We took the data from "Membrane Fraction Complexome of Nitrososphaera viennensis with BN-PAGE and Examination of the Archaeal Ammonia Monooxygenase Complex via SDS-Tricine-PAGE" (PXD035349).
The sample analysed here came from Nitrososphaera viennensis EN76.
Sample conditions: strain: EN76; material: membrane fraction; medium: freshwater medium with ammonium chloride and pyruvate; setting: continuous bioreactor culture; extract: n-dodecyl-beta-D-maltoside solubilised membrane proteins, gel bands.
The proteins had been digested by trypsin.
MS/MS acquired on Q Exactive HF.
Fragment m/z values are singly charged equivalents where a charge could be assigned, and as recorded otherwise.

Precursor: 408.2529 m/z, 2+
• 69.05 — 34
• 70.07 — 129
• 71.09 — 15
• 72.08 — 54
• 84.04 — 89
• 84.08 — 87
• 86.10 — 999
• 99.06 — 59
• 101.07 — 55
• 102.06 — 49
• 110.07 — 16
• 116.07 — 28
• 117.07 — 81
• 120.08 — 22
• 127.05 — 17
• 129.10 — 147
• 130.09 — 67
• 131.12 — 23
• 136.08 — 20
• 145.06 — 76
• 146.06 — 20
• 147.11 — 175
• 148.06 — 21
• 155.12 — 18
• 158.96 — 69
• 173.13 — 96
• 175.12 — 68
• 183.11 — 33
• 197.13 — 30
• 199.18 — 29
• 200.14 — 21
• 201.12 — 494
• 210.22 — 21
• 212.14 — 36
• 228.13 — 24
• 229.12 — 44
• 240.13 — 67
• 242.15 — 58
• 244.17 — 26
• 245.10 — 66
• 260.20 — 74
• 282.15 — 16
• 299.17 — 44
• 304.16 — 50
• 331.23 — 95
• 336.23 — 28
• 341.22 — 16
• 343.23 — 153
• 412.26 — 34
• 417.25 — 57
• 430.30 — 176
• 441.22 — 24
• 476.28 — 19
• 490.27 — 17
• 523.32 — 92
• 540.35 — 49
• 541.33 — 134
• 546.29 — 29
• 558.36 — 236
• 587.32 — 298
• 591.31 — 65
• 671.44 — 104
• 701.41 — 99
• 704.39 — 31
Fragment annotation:
y1 +K 147.11
y2 +L 260.20
y3 +A 331.23
y4 +V 430.30
y5 +Q 558.36
y6 +I 671.44
y6++ 336.23
b2 +GS 145.06
y1-H2O 129.10
y1-NH3 130.09
y5-NH3 541.33
b2-H2O 127.05
b3-H2O 240.13
a2 117.07
int. SI-CO 173.13
int. SI-H2O 183.11
int. QV-CO 200.14
int. SI 201.12
int. QV 228.13
int. IQ 242.15
int. QVA 299.17
int. IQV 341.22
int. IQVA 412.26
imm. V 72.08
imm. Q-NH3 84.04
imm. K-NH3 84.08
imm. L/I 86.10
imm. Q 101.07
Ranked matches:
1. GSIQVALK - 99%
Modified residues: none
Mass error: -0.0 ppm
Cleavages seen: 6 of 7
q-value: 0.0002